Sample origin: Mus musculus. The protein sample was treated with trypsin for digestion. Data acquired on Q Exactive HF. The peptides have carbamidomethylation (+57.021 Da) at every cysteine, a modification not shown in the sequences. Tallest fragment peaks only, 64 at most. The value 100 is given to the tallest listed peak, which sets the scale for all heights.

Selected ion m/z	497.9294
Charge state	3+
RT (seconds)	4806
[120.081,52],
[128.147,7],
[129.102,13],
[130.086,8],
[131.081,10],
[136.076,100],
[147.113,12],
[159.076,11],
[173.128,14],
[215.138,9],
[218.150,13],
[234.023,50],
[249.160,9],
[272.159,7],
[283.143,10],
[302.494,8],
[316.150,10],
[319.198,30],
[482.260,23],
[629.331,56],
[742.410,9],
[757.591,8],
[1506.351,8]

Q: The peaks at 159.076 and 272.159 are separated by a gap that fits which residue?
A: Taking the difference yields 113.083, in agreement with leucine or isoleucine (L/I), residue mass 113.084.

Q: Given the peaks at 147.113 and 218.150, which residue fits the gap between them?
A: Taking the difference yields 71.037, in agreement with alanine (A), residue mass 71.037.

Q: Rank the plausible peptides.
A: SAITVDYIFYTAK
ID confidence: high, 99%

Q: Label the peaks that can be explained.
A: 147.113 [y(1)] | 218.150 [y(2)] | 319.198 [y(3)] | 482.260 [y(4)] | 629.331 [y(5)] | 742.410 [y(6)] | 159.076 [b(2)] | 272.159 [b(3)] | 129.102 [y(1)-H2O] | 130.086 [y(1)-NH3] | 131.081 [a(2)] | 215.138 [IT internal] | 316.150 [TVD internal] | 120.081 [F immonium] | 136.076 [Y immonium]

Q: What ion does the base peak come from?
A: m/z 136.076 is due to Y immonium, that is, the immonium ion of tyrosine.

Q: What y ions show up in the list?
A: y1, y2, y3, y4, y5 and y6.

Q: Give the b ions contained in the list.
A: b2 and b3.